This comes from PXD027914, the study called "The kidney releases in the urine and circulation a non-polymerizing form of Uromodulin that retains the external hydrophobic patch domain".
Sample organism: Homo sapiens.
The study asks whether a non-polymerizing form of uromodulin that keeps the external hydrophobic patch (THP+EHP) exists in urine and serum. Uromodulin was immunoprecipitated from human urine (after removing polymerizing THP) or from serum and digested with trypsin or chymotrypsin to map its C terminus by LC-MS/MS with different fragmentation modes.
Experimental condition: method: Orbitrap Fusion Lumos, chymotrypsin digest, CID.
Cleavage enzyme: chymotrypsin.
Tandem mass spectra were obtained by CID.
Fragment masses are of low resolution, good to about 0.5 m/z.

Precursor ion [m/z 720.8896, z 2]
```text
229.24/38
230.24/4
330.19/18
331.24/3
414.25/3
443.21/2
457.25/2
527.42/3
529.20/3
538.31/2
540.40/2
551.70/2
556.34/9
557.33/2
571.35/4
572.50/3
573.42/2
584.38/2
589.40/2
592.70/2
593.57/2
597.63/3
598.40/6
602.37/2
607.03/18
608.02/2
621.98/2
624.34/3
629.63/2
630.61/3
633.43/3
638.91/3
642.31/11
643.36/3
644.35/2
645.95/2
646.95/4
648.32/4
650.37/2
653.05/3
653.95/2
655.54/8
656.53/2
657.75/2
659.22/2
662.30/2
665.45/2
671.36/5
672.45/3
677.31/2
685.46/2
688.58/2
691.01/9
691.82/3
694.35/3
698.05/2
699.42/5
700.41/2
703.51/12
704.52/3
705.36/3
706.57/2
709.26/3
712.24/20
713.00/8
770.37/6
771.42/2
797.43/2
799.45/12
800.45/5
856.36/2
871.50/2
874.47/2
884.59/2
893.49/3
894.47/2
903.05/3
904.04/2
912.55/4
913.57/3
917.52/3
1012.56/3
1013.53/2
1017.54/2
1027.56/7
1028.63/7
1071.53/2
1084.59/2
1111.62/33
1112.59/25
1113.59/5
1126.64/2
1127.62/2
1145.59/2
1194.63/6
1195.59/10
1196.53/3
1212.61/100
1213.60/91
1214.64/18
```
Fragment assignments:
y2 +PL 229.24
y3 +T 330.19
y5 +QV 557.33
y6 +N 671.36
y7 +K 799.45
y8 +L 912.55
y9 +D 1027.56
y10 +V 1126.64
b5 414.25
b6 +D 529.20
b7 +L 642.31
b8 +K 770.37
b10 +NQ 1012.56
b11 +V 1111.62
b11^2 556.34
b12 +T 1212.61
b12^2 607.03
b7-18 624.34
b12-18 1194.63
b12-17 1195.59
b7+i 643.36
b8+i 771.42
y7+i 800.45
y8+i 913.57
b10+i 1013.53
b11+i 1112.59
b12-17+i 1196.53
b12+i 1213.60
Rank 1: AGGEVDLKNQVTPL - 99%
PTMs: none
Explained intensity: 64%
Bonds covered: 9 of 13
Species: Homo sapiens
Measured neutral mass: 1439.765 Da